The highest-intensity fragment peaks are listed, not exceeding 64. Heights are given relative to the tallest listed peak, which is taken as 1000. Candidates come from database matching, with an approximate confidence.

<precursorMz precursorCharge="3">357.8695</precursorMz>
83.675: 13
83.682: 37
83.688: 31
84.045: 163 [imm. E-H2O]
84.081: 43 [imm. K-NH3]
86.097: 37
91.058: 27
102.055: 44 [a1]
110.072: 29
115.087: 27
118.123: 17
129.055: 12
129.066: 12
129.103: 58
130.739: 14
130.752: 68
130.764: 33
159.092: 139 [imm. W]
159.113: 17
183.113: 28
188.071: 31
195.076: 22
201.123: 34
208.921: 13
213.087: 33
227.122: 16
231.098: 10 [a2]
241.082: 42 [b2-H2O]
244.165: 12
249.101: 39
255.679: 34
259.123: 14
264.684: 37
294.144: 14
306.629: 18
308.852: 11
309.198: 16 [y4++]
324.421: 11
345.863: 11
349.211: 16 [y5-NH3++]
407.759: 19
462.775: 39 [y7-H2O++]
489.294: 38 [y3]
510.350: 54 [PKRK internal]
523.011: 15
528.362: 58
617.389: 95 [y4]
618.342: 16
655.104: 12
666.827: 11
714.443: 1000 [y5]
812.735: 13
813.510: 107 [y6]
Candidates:
1. EEVPKRKW - almost certain
Modifications: none; Formula: C49H78N14O13; Monoisotopic mass: 1070.5873 Da; Cleavages seen: 4 of 7; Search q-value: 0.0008; Protein match: Genetic suppressor element 1 (GSE1, Q14687); Residues: 1116-1123; Taxon: Homo sapiens; Measured neutral mass: 1070.587 Da; Residues the ladder does not order: R6-W8

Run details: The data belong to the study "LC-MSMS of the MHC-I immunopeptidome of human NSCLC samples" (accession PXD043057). Biological source: Homo sapiens. Conditions of this sample: material: lung tumor tissue; clinical group: non-small cell lung carcinoma; extract: MHC class I immunoprecipitation (W6/32), eluted peptides. There was no protease digestion in this experiment. Data were collected on orbitrap.